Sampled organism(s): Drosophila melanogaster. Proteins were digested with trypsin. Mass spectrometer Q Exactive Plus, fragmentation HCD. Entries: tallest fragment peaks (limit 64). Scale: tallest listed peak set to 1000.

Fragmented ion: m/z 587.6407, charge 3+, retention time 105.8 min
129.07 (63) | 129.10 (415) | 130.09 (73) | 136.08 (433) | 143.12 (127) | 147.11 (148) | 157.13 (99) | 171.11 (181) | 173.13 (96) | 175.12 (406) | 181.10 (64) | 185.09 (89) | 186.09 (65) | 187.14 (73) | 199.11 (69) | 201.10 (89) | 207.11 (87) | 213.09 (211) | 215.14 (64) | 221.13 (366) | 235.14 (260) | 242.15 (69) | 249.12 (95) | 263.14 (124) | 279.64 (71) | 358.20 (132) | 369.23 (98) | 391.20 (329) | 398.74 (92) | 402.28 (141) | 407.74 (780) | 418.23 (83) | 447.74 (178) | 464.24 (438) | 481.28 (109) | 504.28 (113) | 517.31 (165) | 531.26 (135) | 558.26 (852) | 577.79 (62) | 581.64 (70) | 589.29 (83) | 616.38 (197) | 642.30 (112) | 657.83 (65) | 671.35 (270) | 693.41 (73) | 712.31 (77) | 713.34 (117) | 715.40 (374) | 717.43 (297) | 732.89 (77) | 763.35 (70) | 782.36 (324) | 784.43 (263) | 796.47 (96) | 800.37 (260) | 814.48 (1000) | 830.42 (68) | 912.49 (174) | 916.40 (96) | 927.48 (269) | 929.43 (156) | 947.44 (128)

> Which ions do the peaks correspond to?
[(175.12, "y1 +R"), (402.28, "y3 +VK"), (517.31, "y4 +D"), (616.38, "y5 +V"), (717.43, "y6 +T"), (814.48, "y7 +P"), (407.74, "y7^2"), (481.28, "y8^2 +F"), (642.30, "b6"), (713.34, "b7 +A"), (800.37, "b8 +S"), (947.44, "b9 +F"), (796.47, "y7-H2O"), (398.74, "y7-H2O^2"), (782.36, "b8-H2O"), (929.43, "b9-H2O"), (581.64, "prec-H2O^3")]

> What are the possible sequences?
ATHGQFASFPTVDVKR (very strong, 99%)

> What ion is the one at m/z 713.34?
Identity of m/z 713.34: b7 - the first 7 residues (ATHGQFA), charge 1+.

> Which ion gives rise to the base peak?
m/z 814.48, ion y7, the last 7 residues (PTVDVKR), charge 1+.